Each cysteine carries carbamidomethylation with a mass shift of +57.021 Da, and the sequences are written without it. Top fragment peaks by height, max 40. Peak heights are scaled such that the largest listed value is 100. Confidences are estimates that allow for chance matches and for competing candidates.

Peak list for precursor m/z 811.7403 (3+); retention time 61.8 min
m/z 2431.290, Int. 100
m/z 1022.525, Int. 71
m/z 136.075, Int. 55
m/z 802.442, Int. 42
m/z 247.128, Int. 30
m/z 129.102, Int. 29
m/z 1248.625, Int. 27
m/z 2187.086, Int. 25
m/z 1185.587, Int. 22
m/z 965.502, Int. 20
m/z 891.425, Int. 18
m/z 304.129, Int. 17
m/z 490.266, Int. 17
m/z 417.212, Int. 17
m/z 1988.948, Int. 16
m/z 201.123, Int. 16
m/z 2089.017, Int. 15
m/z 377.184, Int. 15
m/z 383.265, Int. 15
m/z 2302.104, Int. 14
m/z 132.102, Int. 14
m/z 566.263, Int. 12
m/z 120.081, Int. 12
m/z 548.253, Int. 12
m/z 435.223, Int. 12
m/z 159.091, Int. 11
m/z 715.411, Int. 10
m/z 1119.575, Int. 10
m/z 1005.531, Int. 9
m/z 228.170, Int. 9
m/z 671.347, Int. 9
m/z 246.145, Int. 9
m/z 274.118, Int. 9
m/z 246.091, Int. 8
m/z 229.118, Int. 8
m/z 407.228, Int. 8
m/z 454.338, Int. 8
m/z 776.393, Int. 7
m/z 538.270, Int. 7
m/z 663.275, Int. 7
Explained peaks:
  132.102 y1 +L
  247.128 y2 +D
  715.411 y6
  802.442 y7 +S
  965.502 y8 +Y
  1022.525 y9 +G
  1185.587 y10 +Y
  228.170 b2 +VK
  454.338 b4 +LI
  1005.531 b8
  1119.575 b9 +N
  1248.625 b10 +E
  1988.948 b16
  2187.086 b18 +VV
  2302.104 b19 +D
  229.118 y2-18
  201.123 internal IS
  274.118 internal SW
  136.075 immonium Y
  159.091 immonium W
Peptide call: VKLISWYDNEYGYSNRVVDL
Assignment confidence: 0.99
Alternative assignments: none close
Modified residues: none
Molecular formula: C112H165N27O34
Calculated mass: 2432.2012 Da
Explained intensity: 55%
Bond coverage: 12 of 19
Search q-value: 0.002
Precursor neutral mass: 2432.199 Da
Order not fixed by the main ion series: V1-K2, S5-D8, N15-R16

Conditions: The sample was sourced from Mus musculus. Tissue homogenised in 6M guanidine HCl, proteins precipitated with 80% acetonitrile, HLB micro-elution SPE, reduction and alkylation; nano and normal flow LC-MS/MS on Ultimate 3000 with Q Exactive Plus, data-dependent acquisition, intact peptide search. The analysis was done without digesting the sample with a protease.